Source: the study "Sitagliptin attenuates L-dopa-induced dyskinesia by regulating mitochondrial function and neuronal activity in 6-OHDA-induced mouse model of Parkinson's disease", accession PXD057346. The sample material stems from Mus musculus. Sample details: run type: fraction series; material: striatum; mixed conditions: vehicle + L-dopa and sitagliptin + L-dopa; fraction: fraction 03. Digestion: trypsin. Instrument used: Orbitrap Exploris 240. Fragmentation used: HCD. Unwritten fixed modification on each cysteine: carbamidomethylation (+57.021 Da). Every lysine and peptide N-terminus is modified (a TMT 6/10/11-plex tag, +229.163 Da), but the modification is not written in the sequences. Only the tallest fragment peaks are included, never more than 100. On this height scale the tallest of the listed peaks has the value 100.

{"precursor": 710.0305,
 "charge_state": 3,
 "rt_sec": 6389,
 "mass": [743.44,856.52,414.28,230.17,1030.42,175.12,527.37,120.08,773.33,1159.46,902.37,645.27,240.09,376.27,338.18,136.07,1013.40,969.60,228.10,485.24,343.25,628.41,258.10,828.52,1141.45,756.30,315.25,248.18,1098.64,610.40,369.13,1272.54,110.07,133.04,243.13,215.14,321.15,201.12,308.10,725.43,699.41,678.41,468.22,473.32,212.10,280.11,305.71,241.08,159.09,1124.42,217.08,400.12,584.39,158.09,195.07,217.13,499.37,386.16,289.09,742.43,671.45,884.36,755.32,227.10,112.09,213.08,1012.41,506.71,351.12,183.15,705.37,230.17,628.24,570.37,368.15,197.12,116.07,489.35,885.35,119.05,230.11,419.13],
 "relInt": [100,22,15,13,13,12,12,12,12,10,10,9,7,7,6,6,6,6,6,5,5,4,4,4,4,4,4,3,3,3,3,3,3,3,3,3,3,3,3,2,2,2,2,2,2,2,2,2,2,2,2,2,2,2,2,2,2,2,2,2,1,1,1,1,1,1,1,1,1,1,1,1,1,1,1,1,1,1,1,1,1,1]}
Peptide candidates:
- LALTDILEQEQCFYR (fairly confident)
Chemical formula: C92[13C]4H151N22[15N]O29S | Calculated monoisotopic mass: 2127.0873 Da | Precursor mass error: -8.3 ppm | Bond coverage: 14 of 14 | Measured neutral mass: 2127.070 Da | Residues whose order the peaks leave open: none
Fragment assignments:
- 175.12: y1+
- 338.18: y2+
- 485.24: y3+
- 645.27: y4+
- 773.33: y5+
- 902.37: y6+
- 1030.42: y7+
- 1159.46: y8+
- 1272.54: y9+
- 343.25: b1+
- 414.28: b2+
- 527.37: b3+
- 628.41: b4+
- 743.44: b5+
- 856.52: b6+
- 969.60: b7+
- 1098.64: b8+
- 158.09: y1-NH3+
- 321.15: y2-NH3+
- 468.22: y3-NH3+
- 628.24: y4-NH3+
- 756.30: y5-NH3+
- 884.36: y6-H2O+
- 885.35: y6-NH3+
- 1012.41: y7-H2O+
- 1013.40: y7-NH3+
- 506.71: y7-H2O++
- 1141.45: y8-H2O+
- 610.40: b4-H2O+
- 725.43: b5-H2O+
- 315.25: a1+
- 499.37: a3+
- 828.52: a6+
- 197.12: int(LT-H2O)
- 215.14: int(LT)
- 217.08: int(TD)
- 230.11: int(EQ-CO)
- 240.09: int(EQ-H2O)
- 243.13: int(LE)
- 258.10: int(EQ)
- 280.11: int(CF-CO)
- 289.09: int(QC)
- 308.10: int(CF)
- 368.15: int(QEQ-H2O)
- 386.16: int(QEQ)
- 112.09: Imm-R-NH3
- 120.08: Imm-F
- 133.04: Imm-C(cam)
- 136.07: Imm-Y
- 230.17: cleaved tag